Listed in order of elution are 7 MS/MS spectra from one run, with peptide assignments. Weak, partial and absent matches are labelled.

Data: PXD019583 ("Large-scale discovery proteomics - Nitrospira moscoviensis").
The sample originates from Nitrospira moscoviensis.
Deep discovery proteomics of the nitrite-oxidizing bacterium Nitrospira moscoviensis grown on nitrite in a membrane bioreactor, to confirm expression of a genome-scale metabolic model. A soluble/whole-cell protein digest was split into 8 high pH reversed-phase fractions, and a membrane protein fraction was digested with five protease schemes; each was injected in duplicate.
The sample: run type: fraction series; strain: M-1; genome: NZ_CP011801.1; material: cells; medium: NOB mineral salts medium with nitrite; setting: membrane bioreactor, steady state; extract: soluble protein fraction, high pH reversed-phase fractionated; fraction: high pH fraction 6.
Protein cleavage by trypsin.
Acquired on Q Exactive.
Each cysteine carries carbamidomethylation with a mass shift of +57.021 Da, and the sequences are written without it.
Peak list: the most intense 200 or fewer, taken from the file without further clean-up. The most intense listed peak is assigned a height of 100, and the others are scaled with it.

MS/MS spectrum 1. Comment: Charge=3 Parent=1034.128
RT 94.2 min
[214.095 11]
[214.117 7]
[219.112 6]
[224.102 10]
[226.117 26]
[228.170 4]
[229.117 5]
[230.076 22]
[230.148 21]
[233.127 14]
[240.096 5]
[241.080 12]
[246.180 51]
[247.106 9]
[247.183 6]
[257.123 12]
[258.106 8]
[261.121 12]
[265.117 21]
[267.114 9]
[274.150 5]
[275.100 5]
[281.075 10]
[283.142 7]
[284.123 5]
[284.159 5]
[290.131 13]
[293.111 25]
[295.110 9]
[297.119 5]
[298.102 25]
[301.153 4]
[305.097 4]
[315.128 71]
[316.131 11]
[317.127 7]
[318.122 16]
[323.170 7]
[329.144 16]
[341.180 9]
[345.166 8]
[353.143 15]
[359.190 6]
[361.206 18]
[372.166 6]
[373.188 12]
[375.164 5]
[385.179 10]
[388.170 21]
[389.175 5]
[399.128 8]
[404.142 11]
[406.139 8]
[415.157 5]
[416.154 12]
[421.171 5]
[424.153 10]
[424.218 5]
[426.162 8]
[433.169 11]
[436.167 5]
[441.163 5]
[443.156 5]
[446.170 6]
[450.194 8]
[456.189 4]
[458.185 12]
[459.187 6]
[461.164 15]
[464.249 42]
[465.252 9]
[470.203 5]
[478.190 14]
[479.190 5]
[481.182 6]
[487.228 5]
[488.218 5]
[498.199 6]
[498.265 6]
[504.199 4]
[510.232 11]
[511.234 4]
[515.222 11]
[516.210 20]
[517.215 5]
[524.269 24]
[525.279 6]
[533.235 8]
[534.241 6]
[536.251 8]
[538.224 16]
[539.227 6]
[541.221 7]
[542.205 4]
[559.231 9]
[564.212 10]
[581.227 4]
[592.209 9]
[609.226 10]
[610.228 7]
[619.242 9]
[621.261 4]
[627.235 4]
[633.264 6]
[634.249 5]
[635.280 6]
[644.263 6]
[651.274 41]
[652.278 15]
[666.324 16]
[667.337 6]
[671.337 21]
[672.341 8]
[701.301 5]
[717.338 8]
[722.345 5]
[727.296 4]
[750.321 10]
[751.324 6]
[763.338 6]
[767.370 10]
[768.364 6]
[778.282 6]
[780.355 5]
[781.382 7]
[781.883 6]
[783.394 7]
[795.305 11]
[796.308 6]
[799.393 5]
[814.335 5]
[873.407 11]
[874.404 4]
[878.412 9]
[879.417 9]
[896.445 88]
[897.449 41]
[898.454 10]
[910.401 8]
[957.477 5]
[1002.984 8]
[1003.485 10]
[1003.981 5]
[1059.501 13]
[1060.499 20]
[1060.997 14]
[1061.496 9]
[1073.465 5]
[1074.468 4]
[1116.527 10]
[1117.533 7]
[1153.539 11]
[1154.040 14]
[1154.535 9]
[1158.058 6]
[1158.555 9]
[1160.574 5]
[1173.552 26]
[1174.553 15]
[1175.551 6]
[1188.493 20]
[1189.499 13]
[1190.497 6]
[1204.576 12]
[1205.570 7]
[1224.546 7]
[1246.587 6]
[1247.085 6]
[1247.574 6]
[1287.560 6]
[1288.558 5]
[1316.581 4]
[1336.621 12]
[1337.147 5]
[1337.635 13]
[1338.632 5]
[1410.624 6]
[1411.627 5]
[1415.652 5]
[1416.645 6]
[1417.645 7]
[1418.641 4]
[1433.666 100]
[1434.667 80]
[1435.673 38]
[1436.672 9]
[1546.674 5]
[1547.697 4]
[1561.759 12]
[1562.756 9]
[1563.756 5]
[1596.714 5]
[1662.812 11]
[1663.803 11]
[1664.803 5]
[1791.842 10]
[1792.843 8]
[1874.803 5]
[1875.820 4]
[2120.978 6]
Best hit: GQEYMWWN[Deamidated]NVETKPYGGYPQFYDVK - medium; or GQEYMWWNN[Deamidated]VETKPYGGYPQFYDVK - very low
Peak annotations under the best match: [(214.12, "int NV"), (226.12, "int PQ"), (228.17, "y(2)-H2O"), (229.12, "int VE"), (230.08, "int N[Deamidated]N"), (230.15, "int TK"), (233.13, "int PY-CO"), (240.10, "int QE-H2O"), (246.18, "y(2)"), (247.18, "y(2) M+1"), (258.11, "int QE"), (261.12, "int PY"), (265.12, "int EY-CO"), (267.11, "int YM-CO"), (275.10, "int EY-H2O"), (293.11, "int EY"), (295.11, "int YM"), (297.12, "b(3)-H2O"), (298.10, "b(3)-NH3"), (315.13, "b(3)"), (316.13, "b(3) M+1"), (329.14, "int N[Deamidated]NV"), (341.18, "int ETK-H2O"), (359.19, "int ETK"), (361.21, "y(3)"), (373.19, "int PQF"), (375.16, "int PYGG"), (406.14, "int EYM-H2O"), (416.15, "int WN[Deamidated]N"), (421.17, "int QEY"), (424.15, "int EYM"), (426.16, "int FYD"), (450.19, "a(4)"), (458.19, "int N[Deamidated]NVE"), (459.19, "int N[Deamidated]NVE M+1"), (461.16, "b(4)-NH3"), (478.19, "b(4)"), (479.19, "b(4) M+1"), (515.22, "int WN[Deamidated]NV"), (524.27, "y(4)"), (536.25, "int YPQF"), (538.22, "int PYGGY"), (539.23, "int PYGGY M+1"), (592.21, "b(5)-NH3"), (609.23, "b(5)"), (610.23, "int EYMW"), (635.28, "int PYGGYP"), (651.27, "int PQFYD"), (652.28, "int PQFYD M+1"), (671.34, "y(5)"), (672.34, "y(5) M+1"), (717.34, "y(12)++"), (778.28, "b(6)-NH3"), (781.38, "y(13)++"), (781.88, "y(13)++ M+1"), (795.31, "b(6)"), (796.31, "b(6) M+1"), (799.39, "y(6)"), (896.45, "y(7)"), (897.45, "y(7) M+1"), (898.45, "y(7) M+2"), (1002.98, "y(17)++"), (1003.49, "y(17)++ M+1"), (1003.98, "y(17)++ M+2"), (1059.50, "y(8)"), (1060.50, "y(18)++"), (1061.00, "y(18)++ M+1"), (1061.50, "y(18)++ M+2"), (1116.53, "y(9)"), (1117.53, "y(9) M+1"), (1153.54, "y(19)++"), (1154.04, "y(19)++ M+1"), (1154.54, "y(19)++ M+2"), (1173.55, "y(10)"), (1174.55, "y(10) M+1"), (1175.55, "y(10) M+2"), (1246.59, "y(20)++"), (1247.09, "y(20)++ M+1"), (1336.62, "y(11)"), (1337.64, "y(11) M+1"), (1338.63, "y(11) M+2"), (1415.65, "y(12)-H2O"), (1416.65, "y(12)-NH3"), (1417.65, "y(12)-NH3 M+1"), (1418.64, "y(12)-NH3 M+2"), (1433.67, "y(12)"), (1434.67, "y(12) M+1"), (1435.67, "y(12) M+2"), (1436.67, "y(12) M+3"), (1561.76, "y(13)"), (1562.76, "y(13) M+1"), (1563.76, "y(13) M+2"), (1662.81, "y(14)"), (1663.80, "y(14) M+1"), (1664.80, "y(14) M+2"), (1791.84, "y(15)"), (1792.84, "y(15) M+1")]

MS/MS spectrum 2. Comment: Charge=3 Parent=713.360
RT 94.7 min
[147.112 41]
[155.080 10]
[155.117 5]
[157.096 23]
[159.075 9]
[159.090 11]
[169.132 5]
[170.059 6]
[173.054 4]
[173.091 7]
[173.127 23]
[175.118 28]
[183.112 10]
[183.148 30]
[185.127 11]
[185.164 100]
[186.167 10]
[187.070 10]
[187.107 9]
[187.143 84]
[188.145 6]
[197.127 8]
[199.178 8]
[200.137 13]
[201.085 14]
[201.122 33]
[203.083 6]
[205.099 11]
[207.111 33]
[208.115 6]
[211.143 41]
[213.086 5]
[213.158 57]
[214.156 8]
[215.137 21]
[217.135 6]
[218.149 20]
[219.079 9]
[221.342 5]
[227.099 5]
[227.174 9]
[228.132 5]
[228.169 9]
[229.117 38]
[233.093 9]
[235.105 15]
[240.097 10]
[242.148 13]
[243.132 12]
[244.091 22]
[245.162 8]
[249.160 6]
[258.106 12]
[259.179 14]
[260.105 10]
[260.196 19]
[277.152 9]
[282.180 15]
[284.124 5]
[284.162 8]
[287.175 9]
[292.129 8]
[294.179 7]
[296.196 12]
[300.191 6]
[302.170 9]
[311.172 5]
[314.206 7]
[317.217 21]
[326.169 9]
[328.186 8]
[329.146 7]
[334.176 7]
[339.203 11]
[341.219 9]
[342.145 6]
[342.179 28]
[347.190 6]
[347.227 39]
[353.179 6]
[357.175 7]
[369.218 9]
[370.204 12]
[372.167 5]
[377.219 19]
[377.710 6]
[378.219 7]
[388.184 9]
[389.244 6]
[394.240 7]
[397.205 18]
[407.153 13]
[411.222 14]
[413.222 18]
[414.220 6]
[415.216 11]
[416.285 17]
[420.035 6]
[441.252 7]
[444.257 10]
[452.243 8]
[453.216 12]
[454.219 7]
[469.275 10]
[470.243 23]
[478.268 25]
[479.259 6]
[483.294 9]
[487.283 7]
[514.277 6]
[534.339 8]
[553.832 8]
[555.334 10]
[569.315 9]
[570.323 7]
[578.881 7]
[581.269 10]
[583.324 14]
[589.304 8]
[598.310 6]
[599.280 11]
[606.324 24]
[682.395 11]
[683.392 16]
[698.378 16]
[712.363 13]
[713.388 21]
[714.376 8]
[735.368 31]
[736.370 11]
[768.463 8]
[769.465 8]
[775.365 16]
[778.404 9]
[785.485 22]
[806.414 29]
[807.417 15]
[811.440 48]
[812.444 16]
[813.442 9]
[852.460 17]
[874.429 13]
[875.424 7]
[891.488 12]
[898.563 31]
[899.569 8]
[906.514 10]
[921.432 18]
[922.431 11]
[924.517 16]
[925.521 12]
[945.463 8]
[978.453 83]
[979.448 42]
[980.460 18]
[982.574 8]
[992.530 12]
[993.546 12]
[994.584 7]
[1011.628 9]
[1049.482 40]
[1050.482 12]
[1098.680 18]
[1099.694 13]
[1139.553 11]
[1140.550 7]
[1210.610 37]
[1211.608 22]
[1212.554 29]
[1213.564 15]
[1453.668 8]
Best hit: VLEPLMAGIYAGDAEQMSLK selected as M+2 - high
Explained intensity: 37%
Source protein: Coproporphyrinogen III oxidase (hemY, A0A0K2G9A8)
Protein positions: 169-188
Order not fixed by the main ion series: V1-L2, E3-G8
Peak annotations: [(147.11, "y(1)"), (185.16, "a(2)"), (186.17, "a(2) M+1"), (213.16, "b(2)"), (242.15, "int AGI"), (244.09, "int AGD"), (260.11, "int MAG"), (260.20, "y(2)"), (292.13, "int YAG"), (314.21, "a(3)"), (329.15, "int AEQ"), (334.18, "int GIY"), (347.23, "y(3)"), (407.15, "int YAGD"), (413.22, "int PLMA"), (470.24, "int PLMAG"), (478.27, "y(4)"), (583.32, "int PLMAGI"), (589.30, "y(5)-NH3"), (606.32, "y(5)"), (735.37, "y(6)"), (736.37, "y(6) M+1"), (806.41, "y(7)"), (807.42, "y(7) M+1"), (811.44, "b(8)"), (812.44, "b(8) M+1"), (813.44, "b(8) M+2"), (906.51, "b(9)-H2O"), (921.43, "y(8)"), (922.43, "y(8) M+1"), (924.52, "b(9)"), (925.52, "b(9) M+1"), (978.45, "y(9)"), (979.45, "y(9) M+1"), (980.46, "y(9) M+2"), (1049.48, "y(10)"), (1050.48, "y(10) M+1"), (1212.55, "y(11)"), (1213.56, "y(11) M+1")]

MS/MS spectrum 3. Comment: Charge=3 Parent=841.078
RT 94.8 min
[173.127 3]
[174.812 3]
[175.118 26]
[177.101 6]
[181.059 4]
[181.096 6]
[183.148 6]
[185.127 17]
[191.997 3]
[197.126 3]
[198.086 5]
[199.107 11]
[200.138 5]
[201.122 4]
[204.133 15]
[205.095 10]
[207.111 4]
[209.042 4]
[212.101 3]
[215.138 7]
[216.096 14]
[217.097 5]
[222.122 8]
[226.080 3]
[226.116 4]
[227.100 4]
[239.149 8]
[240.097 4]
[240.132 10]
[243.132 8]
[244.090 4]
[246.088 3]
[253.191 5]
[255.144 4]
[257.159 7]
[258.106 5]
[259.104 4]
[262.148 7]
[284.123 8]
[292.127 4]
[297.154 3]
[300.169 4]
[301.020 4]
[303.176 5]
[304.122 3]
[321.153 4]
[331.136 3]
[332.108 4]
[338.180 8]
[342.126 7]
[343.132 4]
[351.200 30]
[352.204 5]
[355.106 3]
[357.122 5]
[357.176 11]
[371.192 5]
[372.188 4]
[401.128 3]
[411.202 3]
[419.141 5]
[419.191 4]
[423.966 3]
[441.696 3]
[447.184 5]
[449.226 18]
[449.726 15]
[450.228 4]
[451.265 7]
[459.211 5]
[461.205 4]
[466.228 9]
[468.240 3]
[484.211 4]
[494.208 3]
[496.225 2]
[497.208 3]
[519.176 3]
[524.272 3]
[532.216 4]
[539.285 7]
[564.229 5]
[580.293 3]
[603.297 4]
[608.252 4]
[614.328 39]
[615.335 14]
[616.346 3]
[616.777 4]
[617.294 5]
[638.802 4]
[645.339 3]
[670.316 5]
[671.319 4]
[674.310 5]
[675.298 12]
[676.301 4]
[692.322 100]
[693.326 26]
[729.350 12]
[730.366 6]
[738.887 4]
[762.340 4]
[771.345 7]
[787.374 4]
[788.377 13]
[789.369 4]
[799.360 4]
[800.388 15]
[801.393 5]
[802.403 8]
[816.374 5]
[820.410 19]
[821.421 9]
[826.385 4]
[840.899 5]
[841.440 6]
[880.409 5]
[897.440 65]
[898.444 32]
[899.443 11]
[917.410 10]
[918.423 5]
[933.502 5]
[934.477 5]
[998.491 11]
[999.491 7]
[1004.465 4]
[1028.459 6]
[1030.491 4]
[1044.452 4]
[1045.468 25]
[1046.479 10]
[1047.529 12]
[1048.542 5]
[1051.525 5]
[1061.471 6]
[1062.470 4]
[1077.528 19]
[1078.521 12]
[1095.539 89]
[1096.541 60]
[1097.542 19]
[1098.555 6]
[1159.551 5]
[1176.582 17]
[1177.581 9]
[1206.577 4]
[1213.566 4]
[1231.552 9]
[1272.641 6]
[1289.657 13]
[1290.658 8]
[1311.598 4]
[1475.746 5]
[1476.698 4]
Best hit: KQSSDELEQWLENLKPEDFGK selected as M+1 - high
Explained intensity: 34%
Source protein: BFN domain-containing protein (NITMOv2_1764, A0A0K2GBD7)
Protein positions: 128-148
Order not fixed by the main ion series: K1-Q2, S3-E6, P16-E17, G20-K21
Peak annotations: [(204.13, "y(2)"), (207.11, "b(4)-H2O++"), (239.15, "b(2)-H2O"), (240.13, "b(2)-NH3"), (257.16, "b(2)"), (332.11, "int SDE"), (342.13, "int PED"), (343.13, "int PED M+1"), (351.20, "y(3)"), (352.20, "y(3) M+1"), (357.18, "int LEN"), (371.19, "int LEQ"), (419.14, "int SSDE"), (459.21, "b(8)++"), (466.23, "y(4)"), (524.27, "y(9)++"), (645.34, "y(11)++"), (674.31, "y(6)-H2O"), (675.30, "b(6)"), (676.30, "b(6) M+1"), (692.32, "y(6)"), (693.33, "y(6) M+1"), (771.35, "b(7)-NH3"), (788.38, "b(7)"), (802.40, "y(13)++"), (820.41, "y(7)"), (917.41, "b(8)"), (933.50, "y(8)"), (1028.46, "b(9)-NH3"), (1045.47, "b(9)"), (1046.48, "b(9) M+1"), (1047.53, "y(9)"), (1048.54, "y(9) M+1"), (1159.55, "y(10)-NH3"), (1176.58, "y(10)"), (1177.58, "y(10) M+1"), (1231.55, "b(10)"), (1272.64, "y(11)-NH3"), (1289.66, "y(11)"), (1290.66, "y(11) M+1"), (1475.75, "y(12)")]

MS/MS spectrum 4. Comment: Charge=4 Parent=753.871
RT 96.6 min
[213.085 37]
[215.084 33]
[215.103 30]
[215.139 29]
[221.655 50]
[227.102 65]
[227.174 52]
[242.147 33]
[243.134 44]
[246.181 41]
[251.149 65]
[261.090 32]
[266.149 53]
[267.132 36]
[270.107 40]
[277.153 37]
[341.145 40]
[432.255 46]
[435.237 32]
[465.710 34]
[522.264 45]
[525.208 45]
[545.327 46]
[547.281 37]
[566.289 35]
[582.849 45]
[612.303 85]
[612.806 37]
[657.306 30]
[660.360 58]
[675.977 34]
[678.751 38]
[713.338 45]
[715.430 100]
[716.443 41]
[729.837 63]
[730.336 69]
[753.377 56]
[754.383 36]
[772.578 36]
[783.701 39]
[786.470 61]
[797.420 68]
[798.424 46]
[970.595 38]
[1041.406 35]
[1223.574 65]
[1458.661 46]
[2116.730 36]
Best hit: EMEPGDQILFYHSNADPPAIAGIAEVVK selected as M+1 - medium; or EMEPGDQILFYHSN[Deamidated]ADPPAIAGIAEVVK - very low
Source protein: EVE domain-containing protein (NITMOv2_4415, A0A0K2GIL6)
Protein positions: 53-80
Peak annotations under the best match: [(246.18, "y(2)"), (261.09, "b(2)"), (545.33, "y(5)"), (582.85, "y(12)++"), (715.43, "y(7)"), (786.47, "y(8)"), (970.60, "y(10)")]

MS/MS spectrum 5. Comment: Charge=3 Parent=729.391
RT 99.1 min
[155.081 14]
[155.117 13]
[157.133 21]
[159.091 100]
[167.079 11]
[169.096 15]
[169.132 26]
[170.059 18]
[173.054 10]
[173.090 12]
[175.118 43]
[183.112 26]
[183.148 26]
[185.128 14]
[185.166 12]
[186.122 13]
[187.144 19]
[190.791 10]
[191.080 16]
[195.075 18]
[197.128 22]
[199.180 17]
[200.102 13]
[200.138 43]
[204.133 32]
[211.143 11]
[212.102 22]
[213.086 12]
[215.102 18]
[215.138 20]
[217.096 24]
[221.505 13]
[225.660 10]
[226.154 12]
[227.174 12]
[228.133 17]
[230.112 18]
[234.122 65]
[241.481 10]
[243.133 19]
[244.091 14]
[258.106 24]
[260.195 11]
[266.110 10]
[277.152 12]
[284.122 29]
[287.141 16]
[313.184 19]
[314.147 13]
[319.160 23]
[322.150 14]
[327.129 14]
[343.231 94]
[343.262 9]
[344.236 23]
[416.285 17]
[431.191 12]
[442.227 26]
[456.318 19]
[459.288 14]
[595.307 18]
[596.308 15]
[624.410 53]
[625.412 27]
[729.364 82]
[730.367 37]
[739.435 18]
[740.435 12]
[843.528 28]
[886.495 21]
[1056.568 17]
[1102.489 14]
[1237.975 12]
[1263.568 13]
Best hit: LAQELTQESLWFDPALPVK selected as M+1 - fairly high
Explained intensity: 30%
Source protein: HEXXH motif domain-containing protein (NITMOv2_3665, A0A0K2GHG4)
Protein positions: 138-156
Order not fixed by the main ion series: L1-A2, L5-W11, P14-A15, P17-K19
Peak annotations: [(157.13, "a(2)"), (159.09, "imm W"), (185.13, "b(2)"), (284.12, "int DPA"), (313.18, "b(3)"), (343.23, "y(3)"), (344.24, "y(3) M+1"), (431.19, "int FDPA"), (442.23, "b(4)"), (456.32, "y(4)"), (624.41, "y(6)"), (625.41, "y(6) M+1"), (739.44, "y(7)"), (740.44, "y(7) M+1"), (886.50, "y(8)")]

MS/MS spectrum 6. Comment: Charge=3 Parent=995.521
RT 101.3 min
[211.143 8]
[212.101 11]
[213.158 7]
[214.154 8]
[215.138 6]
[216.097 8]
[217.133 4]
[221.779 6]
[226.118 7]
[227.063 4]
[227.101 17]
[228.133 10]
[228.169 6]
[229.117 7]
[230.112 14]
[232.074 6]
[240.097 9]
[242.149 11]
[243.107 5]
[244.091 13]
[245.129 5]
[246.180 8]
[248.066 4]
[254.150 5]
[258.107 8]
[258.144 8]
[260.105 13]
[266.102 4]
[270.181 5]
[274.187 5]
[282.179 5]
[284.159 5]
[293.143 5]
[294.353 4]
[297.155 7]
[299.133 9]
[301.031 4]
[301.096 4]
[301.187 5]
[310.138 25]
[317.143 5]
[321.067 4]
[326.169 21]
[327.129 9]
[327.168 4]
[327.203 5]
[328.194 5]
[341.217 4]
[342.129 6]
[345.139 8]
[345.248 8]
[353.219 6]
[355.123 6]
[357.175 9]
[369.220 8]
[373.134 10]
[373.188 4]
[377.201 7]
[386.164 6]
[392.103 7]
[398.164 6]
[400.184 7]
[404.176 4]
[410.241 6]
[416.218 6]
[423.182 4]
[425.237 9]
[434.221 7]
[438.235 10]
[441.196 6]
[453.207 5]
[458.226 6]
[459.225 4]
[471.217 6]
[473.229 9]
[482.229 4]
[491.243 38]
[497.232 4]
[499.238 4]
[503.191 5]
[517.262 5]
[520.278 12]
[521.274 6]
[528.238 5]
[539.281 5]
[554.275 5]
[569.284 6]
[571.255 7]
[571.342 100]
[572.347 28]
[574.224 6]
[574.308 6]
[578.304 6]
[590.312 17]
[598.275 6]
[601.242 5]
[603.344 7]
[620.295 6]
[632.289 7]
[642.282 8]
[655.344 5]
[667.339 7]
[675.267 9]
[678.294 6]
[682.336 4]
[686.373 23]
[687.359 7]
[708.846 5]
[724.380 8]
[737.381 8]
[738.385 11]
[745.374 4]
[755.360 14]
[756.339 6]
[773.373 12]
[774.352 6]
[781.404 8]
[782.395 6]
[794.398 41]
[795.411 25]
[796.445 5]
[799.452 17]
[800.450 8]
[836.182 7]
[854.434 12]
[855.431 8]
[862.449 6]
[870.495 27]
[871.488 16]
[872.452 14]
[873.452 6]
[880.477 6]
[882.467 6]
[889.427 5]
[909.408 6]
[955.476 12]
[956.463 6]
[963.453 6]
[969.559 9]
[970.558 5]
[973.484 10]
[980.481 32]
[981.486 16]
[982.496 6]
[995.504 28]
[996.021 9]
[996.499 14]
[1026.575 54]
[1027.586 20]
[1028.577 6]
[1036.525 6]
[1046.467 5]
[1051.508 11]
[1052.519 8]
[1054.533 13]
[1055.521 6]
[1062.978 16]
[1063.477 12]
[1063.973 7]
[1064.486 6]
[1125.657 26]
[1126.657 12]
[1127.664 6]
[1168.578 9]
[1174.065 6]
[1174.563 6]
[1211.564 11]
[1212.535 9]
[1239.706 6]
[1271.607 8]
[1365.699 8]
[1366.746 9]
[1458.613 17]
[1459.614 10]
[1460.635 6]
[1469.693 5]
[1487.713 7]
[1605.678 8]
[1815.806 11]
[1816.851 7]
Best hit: TASGTAGGGIVTVTAN[Deamidated]GAMQIVGVAIDPEVVK - fairly high
Explained intensity: 38%
Source protein: Nucleoid-associated protein NITMOv2_0205 (ybaB, A0A0K2G6T8)
Protein positions: 33-64
Order not fixed by the main ion series: T1-G4, T5-I10, V13-A18, M19-I21, P28-E29, V31-K32
Peak annotations: [(212.10, "int GTA-H2O"), (216.10, "int ASG"), (228.13, "int GGI"), (228.17, "y(2)-H2O"), (230.11, "int GTA"), (243.11, "int AGGG"), (244.09, "int AN[Deamidated]G"), (246.18, "y(2)"), (260.11, "int GAM"), (270.18, "int GIV"), (299.13, "b(4)-H2O"), (317.14, "b(4)"), (326.17, "int IDP"), (327.20, "int GGIV"), (341.22, "int QIV"), (342.13, "int DPE"), (345.14, "int TAN[Deamidated]G"), (345.25, "y(3)"), (373.19, "int MQI"), (400.18, "b(5)-H2O"), (425.24, "int PEVV"), (441.20, "int DPEV"), (471.22, "b(6)-H2O"), (528.24, "b(7)-H2O"), (571.34, "y(5)"), (572.35, "y(5) M+1"), (642.28, "b(9)-H2O"), (686.37, "y(6)"), (755.36, "b(10)-H2O"), (773.37, "b(10)"), (799.45, "y(7)"), (800.45, "y(7) M+1"), (854.43, "b(11)-H2O"), (855.43, "b(11)-H2O M+1"), (862.45, "y(17)-NH3++"), (870.50, "y(8)"), (872.45, "b(11)"), (873.45, "b(11) M+1"), (955.48, "b(12)-H2O"), (969.56, "y(9)"), (970.56, "y(9) M+1"), (973.48, "b(12)"), (1026.58, "y(10)"), (1027.59, "y(10) M+1"), (1054.53, "b(13)-H2O"), (1125.66, "y(11)"), (1126.66, "y(11) M+1"), (1127.66, "y(11) M+2"), (1469.69, "b(18)-H2O"), (1487.71, "b(18)")]

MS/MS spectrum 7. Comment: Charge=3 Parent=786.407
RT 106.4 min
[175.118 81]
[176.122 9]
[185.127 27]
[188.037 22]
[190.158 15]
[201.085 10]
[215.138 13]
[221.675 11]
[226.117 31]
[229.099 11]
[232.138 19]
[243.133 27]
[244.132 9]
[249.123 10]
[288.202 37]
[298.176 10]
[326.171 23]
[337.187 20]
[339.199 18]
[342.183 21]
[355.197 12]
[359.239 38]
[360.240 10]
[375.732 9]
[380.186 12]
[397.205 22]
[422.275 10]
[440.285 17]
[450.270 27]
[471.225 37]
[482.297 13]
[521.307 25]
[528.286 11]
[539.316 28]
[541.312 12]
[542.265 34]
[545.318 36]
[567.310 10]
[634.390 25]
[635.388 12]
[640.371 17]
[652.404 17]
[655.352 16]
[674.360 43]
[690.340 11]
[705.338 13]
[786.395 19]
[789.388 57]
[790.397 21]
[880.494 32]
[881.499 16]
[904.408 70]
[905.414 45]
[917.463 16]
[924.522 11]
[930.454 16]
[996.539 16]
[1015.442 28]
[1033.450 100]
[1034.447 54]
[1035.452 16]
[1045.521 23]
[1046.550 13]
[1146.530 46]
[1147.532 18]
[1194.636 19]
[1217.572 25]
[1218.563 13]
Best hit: IGPSILAPM[Oxidation]LEALEDDEWAIR selected as M+2 - fairly high
Explained intensity: 59%
Source protein: HEAT repeat domain-containing protein (NITMOv2_4496, A0A0K2GIV2)
Protein positions: 65-85
Order not fixed by the main ion series: I1-S4, I5-A7, P8-E11
Peak annotations: [(175.12, "y(1)"), (176.12, "y(1) M+1"), (185.13, "int LA"), (201.09, "int EA"), (215.14, "int LE-CO"), (243.13, "int LE"), (288.20, "y(2)"), (298.18, "int PSI"), (337.19, "b(4)-H2O"), (355.20, "b(4)"), (359.24, "y(3)"), (360.24, "y(3) M+1"), (450.27, "b(5)-H2O"), (482.30, "int PSILA"), (528.29, "y(4)-NH3"), (545.32, "y(4)"), (634.39, "b(7)-H2O"), (635.39, "b(7)-H2O M+1"), (652.40, "b(7)"), (674.36, "y(5)"), (789.39, "y(6)"), (790.40, "y(6) M+1"), (904.41, "y(7)"), (905.41, "y(7) M+1"), (1015.44, "y(8)-H2O"), (1033.45, "y(8)"), (1034.45, "y(8) M+1"), (1035.45, "y(8) M+2"), (1146.53, "y(9)"), (1147.53, "y(9) M+1"), (1217.57, "y(10)")]